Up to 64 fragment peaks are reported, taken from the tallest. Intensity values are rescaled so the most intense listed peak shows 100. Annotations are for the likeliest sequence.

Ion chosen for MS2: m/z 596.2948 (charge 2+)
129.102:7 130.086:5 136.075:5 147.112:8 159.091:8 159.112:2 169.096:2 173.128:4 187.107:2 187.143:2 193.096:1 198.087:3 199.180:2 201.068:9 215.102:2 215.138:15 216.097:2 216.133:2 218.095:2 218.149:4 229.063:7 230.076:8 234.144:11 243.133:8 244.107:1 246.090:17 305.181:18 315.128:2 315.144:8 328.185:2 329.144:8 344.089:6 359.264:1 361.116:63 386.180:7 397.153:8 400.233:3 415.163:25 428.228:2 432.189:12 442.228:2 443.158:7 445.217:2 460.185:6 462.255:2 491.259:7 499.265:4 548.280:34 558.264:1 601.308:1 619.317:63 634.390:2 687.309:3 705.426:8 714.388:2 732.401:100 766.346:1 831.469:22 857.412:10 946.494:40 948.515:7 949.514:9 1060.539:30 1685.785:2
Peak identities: y1-18 = 129.102, y1-17 = 130.086, y1 = 147.112, immonium W = 159.091, int(DV-28) = 187.107, int(DV) = 215.102, y2-18 = 216.133, a2 = 218.095, b2-17 = 229.063, int(ND) = 230.076, y2 = 234.144, int(GW) = 244.107, b2 = 246.090, y3 = 305.181, int(AGW) = 315.144, int(DVI) = 328.185, int(NDV) = 329.144, b3-17 = 344.089, b3 = 361.116, int(AGWA) = 386.180, int(IAGW) = 428.228, a4 = 432.189, int(NDVI) = 442.228, b4-17 = 443.158, b4 = 460.185, y4 = 491.259, y5 = 548.280, y6-18 = 601.308, y6 = 619.317, y7-18 = 714.388, y7 = 732.401, y8 = 831.469, y9 = 946.494, y10 = 1060.539
Suggested sequence: MNDVIAGWASK (prob. 0.99)
PTMs: none; Formula: C52H82N14O16S; Calculated monoisotopic mass: 1190.5754 Da; Bond coverage: 10 of 10; Observed mass: 1190.575 Da

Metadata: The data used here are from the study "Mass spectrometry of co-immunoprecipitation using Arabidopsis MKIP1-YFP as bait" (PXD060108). The sample derives from Arabidopsis thaliana. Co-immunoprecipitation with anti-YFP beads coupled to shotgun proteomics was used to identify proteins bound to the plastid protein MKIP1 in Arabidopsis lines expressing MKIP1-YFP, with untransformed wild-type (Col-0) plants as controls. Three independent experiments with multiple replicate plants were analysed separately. Experimental condition: strain: Col-0; extract: anti-YFP co-immunoprecipitate. The digesting enzyme was trypsin. The spectra were recorded on Q Exactive. The software merged each recognised isotope cluster into one peak at charge 1.